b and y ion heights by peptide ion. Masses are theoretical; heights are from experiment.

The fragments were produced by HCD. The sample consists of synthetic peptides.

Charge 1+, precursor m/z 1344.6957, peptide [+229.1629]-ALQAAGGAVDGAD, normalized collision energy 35
301.207   62 b1
414.291   61 b2
542.350   100 b3
613.387   66 b4
684.424   38 b5
741.446   23 b6
798.467   39 b7
869.504   26 b8
968.573   6 b9
1083.600   12 b10
1140.621   3 b11
1211.658   1 b12

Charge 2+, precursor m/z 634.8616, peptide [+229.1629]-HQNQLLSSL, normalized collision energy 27
132.102   1 y1
219.134   11 y2
306.166   8 y3
367.229   3 b1
369.198   56 b4 2+
419.250   5 y4
425.740   100 b5 2+
482.282   43 b6 2+
495.288   3 b2
525.798   24 b7 2+
532.334   1 y5
569.314   6 b8 2+
609.331   4 b3
737.389   8 b4
850.473   17 b5
963.557   14 b6
1050.589   3 b7

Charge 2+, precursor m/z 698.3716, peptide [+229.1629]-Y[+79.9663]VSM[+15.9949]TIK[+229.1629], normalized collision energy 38
376.276   100 y1
473.200   67 b1
489.360   59 y2
572.268   31 b2
590.407   33 y3
659.300   19 b3
737.443   3 y4
806.336   4 b4
824.475   7 y5
907.383   3 b5
923.543   5 y6
1020.467   3 b6

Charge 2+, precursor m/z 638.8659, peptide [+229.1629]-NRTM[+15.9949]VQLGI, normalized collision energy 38
132.102   19 y1
189.123   46 y2
302.207   17 y3
344.213   9 b1
374.702   11 b4 2+
424.237   9 b5 2+
430.266   6 y4
488.266   100 b6 2+
500.314   7 b2
544.808   26 b7 2+
573.319   22 b8 2+
601.362   4 b3
748.397   2 b4
847.466   6 b5
975.524   9 b6
1088.608   2 b7

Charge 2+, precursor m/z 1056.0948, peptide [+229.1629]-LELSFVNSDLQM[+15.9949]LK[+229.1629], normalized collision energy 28
343.254   75 b1
376.276   100 y1
472.297   100 b2
489.360   50 y2
585.381   75 b3
672.413   50 b4
819.481   50 b5
877.538   50 y5
918.550   50 b6
1234.652   25 b9

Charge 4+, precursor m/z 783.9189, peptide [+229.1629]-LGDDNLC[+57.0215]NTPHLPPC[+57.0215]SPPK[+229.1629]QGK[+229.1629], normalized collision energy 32
343.254   2 b1
376.276   8 y1
433.297   2 y2
515.303   2 b3
518.634   15 y10 3+
556.863   8 y6 2+
561.356   1 y3
600.379   2 y7 2+
630.330   6 b4
634.366   7 y13 3+
680.395   3 y8 2+
728.921   13 y9 2+
733.848   40 b11 2+
744.373   6 b5
777.447   100 y10 2+
790.390   14 b12 2+
833.989   7 y11 2+
857.457   7 b6
873.458   3 y19 3+
902.519   2 y12 2+
951.045   4 y13 2+
1017.487   3 b7
1112.719   3 y6
1131.530   3 b8
1199.751   2 y7
1232.578   10 b9

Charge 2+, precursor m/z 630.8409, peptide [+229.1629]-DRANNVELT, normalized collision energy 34
120.066   5 y1
233.150   6 y2
343.693   2 b4 2+
345.197   4 b1
400.714   16 b5 2+
450.248   15 b6 2+
514.770   100 b7 2+
571.312   24 b8 2+
800.421   3 b5
899.490   2 b6
916.485   1 y8
1028.532   7 b7

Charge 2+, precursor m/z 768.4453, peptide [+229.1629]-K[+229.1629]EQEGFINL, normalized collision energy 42
132.102   2 y1
246.145   9 y2
487.290   48 b4 2+
515.800   100 b5 2+
587.428   11 b1
589.335   36 b6 2+
645.877   5 b7 2+
702.898   3 b8 2+
716.471   7 b2
844.529   4 b3
973.572   6 b4
1030.593   11 b5
1177.662   5 b6

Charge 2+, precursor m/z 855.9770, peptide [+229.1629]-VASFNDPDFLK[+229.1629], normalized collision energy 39
329.239   100 b1
376.276   88 y1
400.276   64 b2
487.308   53 b3
489.360   31 y2
634.376   18 b4
636.428   60 y3
748.419   20 b5
751.455   8 y4
848.508   76 y5
863.446   73 b6
960.499   2 b7
963.535   4 y6
1075.526   18 b8
1077.578   3 y7
1222.594   3 b9
1224.646   2 y8
1311.678   2 y9
1335.678   1 b10
1382.715   2 y10

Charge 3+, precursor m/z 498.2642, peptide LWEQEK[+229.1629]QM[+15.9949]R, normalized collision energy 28
175.119   4 y1
300.171   17 b2
322.154   1 y2
404.239   4 y4 2+
429.213   2 b3
450.213   1 y3
468.760   8 y5 2+
522.290   1 b6 2+
532.790   20 y6 2+
597.311   100 y7 2+
690.351   33 y8 2+

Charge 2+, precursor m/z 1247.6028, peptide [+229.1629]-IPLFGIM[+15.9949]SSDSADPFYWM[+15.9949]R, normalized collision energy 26
175.119   6 y1
343.254   100 b1
508.234   6 y3
553.391   11 b3
700.460   14 b4
757.481   6 b5
870.565   11 b6
915.418   97 y6
1017.600   3 b7
1030.445   3 y7
1076.479   17 y18 2+
1188.514   17 y9
1191.665   3 b9
1306.691   11 b10
1390.573   3 y11
1477.605   3 y12
1579.787   39 b13
1794.746   3 y15

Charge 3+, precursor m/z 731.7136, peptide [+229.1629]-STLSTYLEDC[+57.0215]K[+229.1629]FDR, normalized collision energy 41
175.119   100 y1
290.146   4 y2
317.202   26 b1
397.740   4 y4 2+
418.250   39 b2
437.214   6 y3
477.755   60 y5 2+
531.334   34 b3
535.269   14 y6 2+
618.366   39 b4
656.332   5 y8 2+
719.414   45 b5
788.387   5 y10 2+
831.903   5 y11 2+
882.477   21 b6
888.445   4 y12 2+
954.503   14 y5
995.561   10 b7
1010.011   20 b13 2+
1069.530   6 y6
1198.572   17 y7
1239.631   12 b9
1311.656   11 y8
1474.720   5 y9
1662.799   5 y11